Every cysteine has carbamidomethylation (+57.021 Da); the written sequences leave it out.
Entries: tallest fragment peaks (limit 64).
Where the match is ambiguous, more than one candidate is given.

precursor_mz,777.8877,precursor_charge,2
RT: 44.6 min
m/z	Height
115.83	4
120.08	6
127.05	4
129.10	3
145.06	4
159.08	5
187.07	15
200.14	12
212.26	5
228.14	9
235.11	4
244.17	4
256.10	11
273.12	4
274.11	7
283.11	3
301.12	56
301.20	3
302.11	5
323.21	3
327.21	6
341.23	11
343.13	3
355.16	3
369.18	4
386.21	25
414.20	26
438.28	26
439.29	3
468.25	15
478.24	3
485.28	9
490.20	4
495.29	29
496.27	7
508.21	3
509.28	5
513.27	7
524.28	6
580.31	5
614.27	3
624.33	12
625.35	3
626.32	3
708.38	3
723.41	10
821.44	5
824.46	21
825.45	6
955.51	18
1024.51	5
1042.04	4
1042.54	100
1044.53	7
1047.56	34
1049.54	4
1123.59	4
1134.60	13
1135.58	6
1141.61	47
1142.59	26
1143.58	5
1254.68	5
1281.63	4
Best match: GSEFSPELQASFQK (secure)
Chemical formula: C69H103N17O24
Explained intensity: 16%
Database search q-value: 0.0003
Organism: Bos taurus
Order taken from the database: G1-S2, P6-E7, S11-K14
Labelled peaks: 120.08 F immonium, 127.05 b2-18, 129.10 y1-18, 145.06 b2, 256.10 b3-18, 274.11 b3, 490.20 b5-18, 508.21 b5, 509.28 y4, 524.28 y9(2+), 580.31 y5, 708.38 y6, 821.44 y7, 1047.56 y9, 1134.60 y10, 1281.63 y11

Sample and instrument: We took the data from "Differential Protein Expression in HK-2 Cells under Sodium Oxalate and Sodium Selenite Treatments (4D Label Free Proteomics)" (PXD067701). Sample source (organism): Homo sapiens. Sample conditions: strain: HK-2; material: cells. Proteins were proteolysed with trypsin. These are HCD spectra acquired on Q Exactive.